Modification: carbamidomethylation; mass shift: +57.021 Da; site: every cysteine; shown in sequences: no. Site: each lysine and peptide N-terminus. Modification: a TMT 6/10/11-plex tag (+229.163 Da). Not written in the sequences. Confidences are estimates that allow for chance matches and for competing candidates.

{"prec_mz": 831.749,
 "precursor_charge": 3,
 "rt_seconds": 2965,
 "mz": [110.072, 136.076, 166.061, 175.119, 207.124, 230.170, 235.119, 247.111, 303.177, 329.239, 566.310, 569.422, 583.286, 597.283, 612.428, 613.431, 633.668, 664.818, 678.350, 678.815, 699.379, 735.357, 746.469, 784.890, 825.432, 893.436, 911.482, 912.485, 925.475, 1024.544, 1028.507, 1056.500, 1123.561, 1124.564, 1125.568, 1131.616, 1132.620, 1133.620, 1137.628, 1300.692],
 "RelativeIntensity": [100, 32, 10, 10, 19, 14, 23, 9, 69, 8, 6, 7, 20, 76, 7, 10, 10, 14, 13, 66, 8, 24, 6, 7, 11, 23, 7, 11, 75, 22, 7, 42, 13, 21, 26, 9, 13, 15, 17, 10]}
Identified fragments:
ion	m/z
imm H	110.07
b7++	597.28
y8	925.48
y2	303.18
b8++	678.82
b6	1056.50
imm Y	136.08
b9++	735.36
b5	893.44
y9	1024.54
y10	1137.63
cleaved tag	230.17
b3	678.35
y11	1300.69
y1	175.12
y6	699.38
b10++	784.89
a6	1028.51
Peptide: WFDTNYHYIVPELAPDQR - 0.99
Modified residues: only the fixed ones
Chemical formula: C114[13C]4H166N27[15N]O32
Calculated mass: 2492.2327 Da
Share of listed intensity explained: 69%
Backbone bonds with an ion: 10 of 17
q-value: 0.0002
From protein: 5-methyltetrahydropteroyltriglutamate--homocysteine methyltransferase (metE, A0ABX6NJU3)
Protein positions: 112-129
Organism: Oceanidesulfovibrio marinus
Precursor neutral mass: 2492.225 Da
Residues whose order the peaks leave open: W1-D3, T4-N5, P11-E12, L13-D16

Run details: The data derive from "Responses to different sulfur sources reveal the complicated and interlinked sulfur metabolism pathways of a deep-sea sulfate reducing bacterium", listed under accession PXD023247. Organism(s): Oceanidesulfovibrio marinus. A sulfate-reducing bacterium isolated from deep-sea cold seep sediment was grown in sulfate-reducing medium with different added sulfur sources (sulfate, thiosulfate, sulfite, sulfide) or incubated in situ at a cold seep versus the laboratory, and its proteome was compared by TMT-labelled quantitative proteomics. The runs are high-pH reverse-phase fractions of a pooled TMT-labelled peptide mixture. Sample details: run type: fraction series; strain: CS1; material: cells. Enzymatic digestion was performed using trypsin. These are HCD spectra acquired on Q Exactive Plus.